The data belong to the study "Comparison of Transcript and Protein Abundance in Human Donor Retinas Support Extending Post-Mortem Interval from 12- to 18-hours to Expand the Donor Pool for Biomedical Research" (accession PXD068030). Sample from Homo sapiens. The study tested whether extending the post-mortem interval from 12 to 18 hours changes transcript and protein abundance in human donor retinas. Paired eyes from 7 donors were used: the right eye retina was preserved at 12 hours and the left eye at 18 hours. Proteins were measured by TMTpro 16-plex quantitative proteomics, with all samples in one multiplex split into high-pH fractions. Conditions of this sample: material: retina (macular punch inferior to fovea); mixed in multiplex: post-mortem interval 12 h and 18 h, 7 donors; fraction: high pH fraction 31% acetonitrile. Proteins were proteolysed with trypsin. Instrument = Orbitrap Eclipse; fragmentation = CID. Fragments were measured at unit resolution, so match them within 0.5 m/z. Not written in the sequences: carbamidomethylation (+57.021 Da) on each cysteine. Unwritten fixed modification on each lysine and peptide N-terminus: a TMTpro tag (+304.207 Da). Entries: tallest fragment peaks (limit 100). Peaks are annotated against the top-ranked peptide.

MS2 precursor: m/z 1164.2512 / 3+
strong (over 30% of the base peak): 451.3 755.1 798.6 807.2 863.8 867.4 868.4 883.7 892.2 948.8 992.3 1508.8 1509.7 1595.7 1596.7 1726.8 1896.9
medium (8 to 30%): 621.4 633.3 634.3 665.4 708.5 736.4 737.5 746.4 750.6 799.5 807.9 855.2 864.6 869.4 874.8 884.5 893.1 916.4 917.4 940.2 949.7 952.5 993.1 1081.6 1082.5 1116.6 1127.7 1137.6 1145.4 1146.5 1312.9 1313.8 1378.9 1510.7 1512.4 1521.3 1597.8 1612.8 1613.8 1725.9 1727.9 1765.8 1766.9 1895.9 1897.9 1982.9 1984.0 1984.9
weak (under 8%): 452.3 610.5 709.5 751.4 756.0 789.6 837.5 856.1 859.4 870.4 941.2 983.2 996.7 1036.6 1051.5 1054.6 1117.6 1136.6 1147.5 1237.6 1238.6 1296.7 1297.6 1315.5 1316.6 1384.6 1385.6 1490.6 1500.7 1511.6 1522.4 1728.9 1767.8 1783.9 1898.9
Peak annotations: [(451.3, "y1 +K"), (621.4, "y3 +GI"), (708.5, "y4 +S"), (837.5, "y5 +E"), (952.5, "y6 +D"), (1081.6, "y7 +E"), (1296.7, "y9 +SQ"), (1508.8, "y11 +PD"), (755.1, "y11²⁺"), (1595.7, "y12 +S"), (798.6, "y12²⁺"), (855.2, "y13²⁺ +L"), (1765.8, "y14 +G"), (883.7, "y14²⁺"), (940.2, "y15²⁺ +I"), (996.7, "y16²⁺ +I"), (1127.7, "y18²⁺ +FD"), (1312.9, "y21²⁺ +PSW"), (665.4, "b3 +M[Oxidation]NV"), (736.4, "b4 +A"), (867.4, "b5 +M"), (1051.5, "b7 +PS"), (1237.6, "b8 +W"), (1384.6, "b9 +F"), (750.6, "b10²⁺ +D"), (1612.8, "b11 +I"), (1725.9, "b12 +I"), (892.2, "b13²⁺ +G"), (1895.9, "b14 +L"), (948.8, "b14²⁺"), (1982.9, "b15 +S"), (992.3, "b15²⁺"), (983.2, "b15-H2O²⁺"), (709.5, "y4+i"), (737.5, "b4+i"), (868.4, "b5+i"), (1082.5, "y7+i"), (1238.6, "b8+i"), (1297.6, "y9+i"), (1385.6, "b9+i"), (1509.7, "y11+i"), (1596.7, "y12+i"), (1766.9, "y14+i")]
Sequence: M[Oxidation]NVAMPSWFDIIGLSPDSQEDESGIK, probability 95%
Modifications: oxidation on M1 | Elemental formula: C141[13C]14H242N32[15N]4O50S2 | Calculated monoisotopic mass: 3489.7293 Da | Mass error: +0.7 ppm | Cleavages seen: 19 of 25 | Source protein: Acyl-protein thioesterase 1 (LYPLA1, O75608) | Location: 65-90 | Taxon: Homo sapiens | Specificity: one end was not made by the enzyme | Order not shown by the fragments: M1-V3, P6-S7, P16-D17, S18-Q19, G24-I25